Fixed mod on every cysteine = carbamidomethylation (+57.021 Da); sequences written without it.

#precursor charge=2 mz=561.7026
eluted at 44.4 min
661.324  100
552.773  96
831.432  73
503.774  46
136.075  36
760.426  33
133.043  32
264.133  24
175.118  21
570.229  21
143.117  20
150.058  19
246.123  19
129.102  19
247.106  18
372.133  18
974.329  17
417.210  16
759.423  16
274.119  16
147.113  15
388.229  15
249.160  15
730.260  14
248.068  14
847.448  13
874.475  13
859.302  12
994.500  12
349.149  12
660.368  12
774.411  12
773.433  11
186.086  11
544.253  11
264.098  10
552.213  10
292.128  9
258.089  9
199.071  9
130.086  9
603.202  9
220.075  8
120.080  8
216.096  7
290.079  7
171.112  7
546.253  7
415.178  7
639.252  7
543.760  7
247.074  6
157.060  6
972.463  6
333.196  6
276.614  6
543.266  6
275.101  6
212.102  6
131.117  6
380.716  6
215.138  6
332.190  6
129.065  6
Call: CPNPTCENM
How sure: 85%
Other possibilities: none in contention
Formula: C42H67N13O17S3 | Theoretical neutral mass: 1121.3940 Da | Precursor error: -3.0 ppm | Matched intensity: 13% | Bond coverage: 6 of 8 | Order not shown by the fragments: C1-P2, P4-T5
Ion assignments:
661.324  100 = ?
552.773  96 = ?
831.432  73 = ?
503.774  46 = ?
136.075  36 = ?
760.426  33 = ?
133.043  32 = a1
264.133  24 = ?
175.118  21 = ?
570.229  21 = b5
143.117  20 = ?
150.058  19 = y1
246.123  19 = ?
129.102  19 = ?
247.106  18 = ?
372.133  18 = b3
974.329  17 = ?
417.210  16 = ?
759.423  16 = ?
274.119  16 = ?
147.113  15 = ?
388.229  15 = ?
249.160  15 = ?
730.260  14 = b6
248.068  14 = ?
847.448  13 = ?
874.475  13 = ?
859.302  12 = b7
994.500  12 = ?
349.149  12 = ?
660.368  12 = ?
774.411  12 = ?
773.433  11 = ?
186.086  11 = ?
544.253  11 = ?
264.098  10 = y2
552.213  10 = ?
292.128  9 = ?
258.089  9 = b2
199.071  9 = ?
130.086  9 = ?
603.202  9 = ?
220.075  8 = ?
120.080  8 = ?
216.096  7 = ?
290.079  7 = ?
171.112  7 = ?
546.253  7 = ?
415.178  7 = ?
639.252  7 = ?
543.760  7 = ?
247.074  6 = y2-NH3
157.060  6 = ?
972.463  6 = ?
333.196  6 = ?
276.614  6 = ?
543.266  6 = ?
275.101  6 = ?
212.102  6 = ?
131.117  6 = ?
380.716  6 = ?
215.138  6 = ?
332.190  6 = ?
129.065  6 = ?

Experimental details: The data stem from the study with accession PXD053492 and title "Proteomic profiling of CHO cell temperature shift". This one is from Cricetulus griseus. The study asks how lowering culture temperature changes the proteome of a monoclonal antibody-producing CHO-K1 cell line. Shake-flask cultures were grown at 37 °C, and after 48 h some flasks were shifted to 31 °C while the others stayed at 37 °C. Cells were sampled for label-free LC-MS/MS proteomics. Experimental condition: strain: CHO-K1 (monoclonal antibody producing); material: cells; medium: SFM-II; treatment: temperature shift to 31 °C. Digestion: trypsin. MS instrument: Orbitrap Eclipse | fragmentation: HCD.